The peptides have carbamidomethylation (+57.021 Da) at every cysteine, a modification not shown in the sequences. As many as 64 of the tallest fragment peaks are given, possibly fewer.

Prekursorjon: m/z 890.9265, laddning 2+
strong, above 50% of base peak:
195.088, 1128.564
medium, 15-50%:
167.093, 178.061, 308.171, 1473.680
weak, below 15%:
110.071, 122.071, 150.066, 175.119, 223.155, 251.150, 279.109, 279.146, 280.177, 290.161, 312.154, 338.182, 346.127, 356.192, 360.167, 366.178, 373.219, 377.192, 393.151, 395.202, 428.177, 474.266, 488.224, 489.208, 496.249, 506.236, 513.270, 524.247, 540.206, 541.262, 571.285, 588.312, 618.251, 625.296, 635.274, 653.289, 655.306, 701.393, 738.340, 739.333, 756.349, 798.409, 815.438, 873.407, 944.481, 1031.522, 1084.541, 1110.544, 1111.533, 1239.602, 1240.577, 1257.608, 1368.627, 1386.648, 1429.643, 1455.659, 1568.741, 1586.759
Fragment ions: imm. H at 110.071 | a2 at 167.093 | y1 at 175.119 | b2 at 195.088 | int HL-CO at 223.155 | int HL at 251.150 | a3 at 280.177 | b3-H2O at 290.161 | b3 at 308.171 | int HLS at 338.182 | int SEE at 346.127 | y3-NH3 at 356.192 | y3 at 373.219 | b4-H2O at 377.192 | b4 at 395.202 | int PSEN at 428.177 | y4 at 474.266 | a5 at 496.249 | b5-H2O at 506.236 | b5 at 524.247 | int PSENI at 541.262 | y5-NH3 at 571.285 | y5 at 588.312 | a6 at 625.296 | b6-H2O at 635.274 | b6 at 653.289 | int PSENIN at 655.306 | y6 at 701.393 | y7-NH3 at 798.409 | y7 at 815.438 | y8 at 944.481 | y9 at 1031.522 | y10-H2O at 1110.544 | y10-NH3 at 1111.533 | y10 at 1128.564 | y11-H2O at 1239.602 | y11-NH3 at 1240.577 | y11 at 1257.608 | y12-H2O at 1368.627 | y12 at 1386.648 | y13-H2O at 1455.659 | y13 at 1473.680 | y14-H2O at 1568.741 | y14 at 1586.759
Possible peptides:
#1 GHLSEEPSENINTPTR (99%)
Modified residues: none
Theoretical neutral mass: 1779.8388 Da

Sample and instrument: Sample conditions: run type: standard. Peptide fragmentation: HCD. The peptides are synthetic standards.